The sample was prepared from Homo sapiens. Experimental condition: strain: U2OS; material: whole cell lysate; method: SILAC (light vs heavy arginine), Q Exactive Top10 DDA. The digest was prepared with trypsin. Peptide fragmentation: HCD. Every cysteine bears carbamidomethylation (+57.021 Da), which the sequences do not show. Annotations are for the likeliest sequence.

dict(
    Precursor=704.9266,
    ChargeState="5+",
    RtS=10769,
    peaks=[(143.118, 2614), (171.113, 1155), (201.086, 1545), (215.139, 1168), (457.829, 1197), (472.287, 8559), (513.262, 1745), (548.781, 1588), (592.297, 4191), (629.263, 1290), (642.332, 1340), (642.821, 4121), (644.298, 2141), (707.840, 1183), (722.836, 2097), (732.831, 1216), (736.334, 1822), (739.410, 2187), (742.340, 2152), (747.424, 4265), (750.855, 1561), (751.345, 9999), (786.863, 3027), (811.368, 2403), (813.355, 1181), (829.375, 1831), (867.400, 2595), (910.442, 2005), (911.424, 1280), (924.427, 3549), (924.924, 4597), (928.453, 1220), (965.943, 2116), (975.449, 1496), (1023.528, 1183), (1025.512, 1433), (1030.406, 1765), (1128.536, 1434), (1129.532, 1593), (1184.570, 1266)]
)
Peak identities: 472.287 -> y4; 1025.512 -> y9; 513.262 -> y9 2+; 548.781 -> y10 2+; 592.297 -> y11 2+; 642.821 -> y12 2+; 722.836 -> y13 2+; 751.345 -> y14 2+; 786.863 -> y15 2+; 171.113 -> b2; 707.840 -> b13 2+; 867.400 -> b16 2+; 924.427 -> b17 2+; 742.340 -> y14-H2O 2+; 965.943 -> b18-H2O 2+; 143.118 -> a2; 215.139 -> internal-LT; 924.924 -> b17 2+ 13C
Proposed peptide: GLTEGLHGFHVHEFGDNTAGCTSAGPHFN[+0.9840]PLSR
Reliability: 90%
PTMs: deamidation on N29 | Elemental formula: C153H222N46O49S | Precursor error: -1.4 ppm | Matched intensity: 61% | Bonds covered: 12 of 32 | From protein: Superoxide dismutase [Cu-Zn] (SOD1, P00441) | Location: 38-70 | Residues whose order the peaks leave open: G1-L2, T3-E13, F14-D16, G25-N29, P30-R33